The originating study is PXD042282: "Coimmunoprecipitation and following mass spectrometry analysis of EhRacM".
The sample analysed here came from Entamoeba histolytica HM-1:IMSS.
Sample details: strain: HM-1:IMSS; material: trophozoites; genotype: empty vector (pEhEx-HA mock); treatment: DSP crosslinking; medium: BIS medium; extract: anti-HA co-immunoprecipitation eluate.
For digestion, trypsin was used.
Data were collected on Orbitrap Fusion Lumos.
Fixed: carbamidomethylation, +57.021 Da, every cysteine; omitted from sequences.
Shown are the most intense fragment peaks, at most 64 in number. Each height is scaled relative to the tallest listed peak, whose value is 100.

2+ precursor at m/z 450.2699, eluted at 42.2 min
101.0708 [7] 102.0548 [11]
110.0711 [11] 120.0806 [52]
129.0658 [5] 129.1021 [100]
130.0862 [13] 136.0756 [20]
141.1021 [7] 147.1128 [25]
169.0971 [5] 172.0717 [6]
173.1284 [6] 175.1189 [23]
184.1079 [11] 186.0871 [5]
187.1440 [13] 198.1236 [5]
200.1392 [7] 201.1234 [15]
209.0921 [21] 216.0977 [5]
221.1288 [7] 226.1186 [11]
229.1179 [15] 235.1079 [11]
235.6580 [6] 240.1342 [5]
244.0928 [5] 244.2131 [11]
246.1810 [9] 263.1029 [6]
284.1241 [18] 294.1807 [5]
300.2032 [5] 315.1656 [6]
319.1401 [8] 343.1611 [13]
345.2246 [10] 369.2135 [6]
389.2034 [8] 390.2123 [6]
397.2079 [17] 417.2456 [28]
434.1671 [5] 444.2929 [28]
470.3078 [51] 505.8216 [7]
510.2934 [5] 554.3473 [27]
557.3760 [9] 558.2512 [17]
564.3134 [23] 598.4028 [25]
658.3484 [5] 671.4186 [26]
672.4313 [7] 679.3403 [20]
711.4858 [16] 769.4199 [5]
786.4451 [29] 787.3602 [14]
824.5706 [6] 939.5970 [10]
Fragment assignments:
ion	m/z
y_1	175.1189
y_3	345.2246
y_4	444.2929
y_5	557.3760
y_6	671.4186
y_7	786.4451
b_2	229.1179
b_3	343.1611
y_7-NH3	769.4199
a_2	201.1234
a_3	315.1656
Peptide candidates:
1. IDNIVVAR (0.99)
PTMs: none; Chemical formula: C39H70N12O12; Calculated monoisotopic mass: 898.5236 Da; Precursor error: +1.8 ppm; Bonds covered: 6 of 7; Measured neutral mass: 898.525 Da; Residues whose order the peaks leave open: V6-A7
Further peaks fit a co-eluting peptide: NEKGEIDFGNVK, 3+, precursor 450.56. Ions: y_1 147.1128, b_2 244.0928, y_2 246.1810, y_4 417.2456, b_5 558.2512, y_5 564.3134, y_6 679.3403